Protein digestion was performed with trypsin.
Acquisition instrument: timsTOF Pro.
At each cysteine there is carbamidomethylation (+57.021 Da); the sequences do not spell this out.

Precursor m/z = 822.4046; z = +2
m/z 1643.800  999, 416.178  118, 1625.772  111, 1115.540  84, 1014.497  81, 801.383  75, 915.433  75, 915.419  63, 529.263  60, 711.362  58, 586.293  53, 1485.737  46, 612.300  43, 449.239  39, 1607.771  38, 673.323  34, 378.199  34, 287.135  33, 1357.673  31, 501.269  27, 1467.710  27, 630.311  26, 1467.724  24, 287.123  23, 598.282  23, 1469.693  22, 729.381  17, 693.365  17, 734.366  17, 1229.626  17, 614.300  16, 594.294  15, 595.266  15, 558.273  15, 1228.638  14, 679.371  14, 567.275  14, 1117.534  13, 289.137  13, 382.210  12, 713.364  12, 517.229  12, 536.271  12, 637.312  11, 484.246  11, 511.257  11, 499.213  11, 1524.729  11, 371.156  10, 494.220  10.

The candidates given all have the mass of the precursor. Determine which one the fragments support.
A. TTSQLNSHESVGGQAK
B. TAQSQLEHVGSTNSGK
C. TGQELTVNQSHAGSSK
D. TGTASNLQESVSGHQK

TGQELTVNQSHAGSSK, option C. Matched b and y ions: 0 for A, 0 for B, 18 for C and 1 for D.

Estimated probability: 0.99
Ions assigned: 287.135 (b3), 378.199 (y4), 416.178 (b4), 449.239 (y5), 501.269 (a5), 511.257 (b5-H2O), 529.263 (b5), 558.273 (y11++), 586.293 (y6), 598.282 (b11++), 612.300 (b6-H2O), 630.311 (b6), 673.323 (y7), 711.362 (b7-H2O), 729.381 (b7), 734.366 (y14-H2O++), 801.383 (y8), 915.433 (y9), 1014.497 (y10), 1115.540 (y11), 1228.638 (y12), 1357.673 (y13), 1467.724 (y14-H2O), 1485.737 (y14), 1524.729 (y15-H2O), 1643.800 (precursor)